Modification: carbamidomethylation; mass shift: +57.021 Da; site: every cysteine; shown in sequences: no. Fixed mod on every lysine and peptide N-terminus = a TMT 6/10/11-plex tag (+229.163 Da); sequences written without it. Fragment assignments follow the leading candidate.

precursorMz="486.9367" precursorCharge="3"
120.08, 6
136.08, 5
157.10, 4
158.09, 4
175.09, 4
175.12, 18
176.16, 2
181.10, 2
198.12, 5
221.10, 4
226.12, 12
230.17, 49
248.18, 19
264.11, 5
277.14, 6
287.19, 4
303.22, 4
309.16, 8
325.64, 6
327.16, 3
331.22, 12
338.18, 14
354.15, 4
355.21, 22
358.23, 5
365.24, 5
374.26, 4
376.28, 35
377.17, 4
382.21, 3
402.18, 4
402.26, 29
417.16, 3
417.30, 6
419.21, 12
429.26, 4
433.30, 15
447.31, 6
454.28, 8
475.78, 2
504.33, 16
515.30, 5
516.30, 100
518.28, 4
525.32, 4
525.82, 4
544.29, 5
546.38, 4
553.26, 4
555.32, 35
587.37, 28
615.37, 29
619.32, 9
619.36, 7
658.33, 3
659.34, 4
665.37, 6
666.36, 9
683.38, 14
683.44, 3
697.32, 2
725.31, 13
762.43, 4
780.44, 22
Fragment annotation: y1-NH3+ = 158.09, y1+ = 175.12, intact tag = 230.17, a1+ = 303.22, int PQT-H2O = 309.16, int PQT = 327.16, b1+ = 331.22, y3-CH4SO+ = 355.21, a2+ = 374.26, int ANVP = 382.21, y3-NH3+ = 402.18, b2+ = 402.26, y3+ = 419.21, y4-CH4SO+ = 454.28, b3+ = 516.30, y4+ = 518.28, y5-CH4SO+ = 555.32, a4+ = 587.37, b4+ = 615.37, y5+ = 619.32, y6-CH4SO+ = 683.38, y7-CH4SO+ = 780.44
Best candidate: TANVPQTVPM[+15.9949]R
Match confidence: very strong
Alternative assignments: none
Molecular formula: C59[13C]4H108N17[15N]O19S
Calculated mass: 1457.7863 Da
Mass error: +1.3 ppm
Protein match: Transcriptional coactivator YAP1 (YAP1, P46937)
Residues: 77-87
Species: Homo sapiens
Residues the ladder does not order: P5-Q6, P9-M10

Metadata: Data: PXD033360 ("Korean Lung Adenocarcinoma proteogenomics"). The biological material was derived from Homo sapiens. Experimental condition: material: lung tissue; clinical group: never-smoker lung adenocarcinoma without EGFR or ALK alteration; extract: tryptic peptides, high-pH reversed-phase fraction, global proteome; fraction: 8. Cleaved with trypsin. How were the spectra acquired? On Q Exactive, using HCD.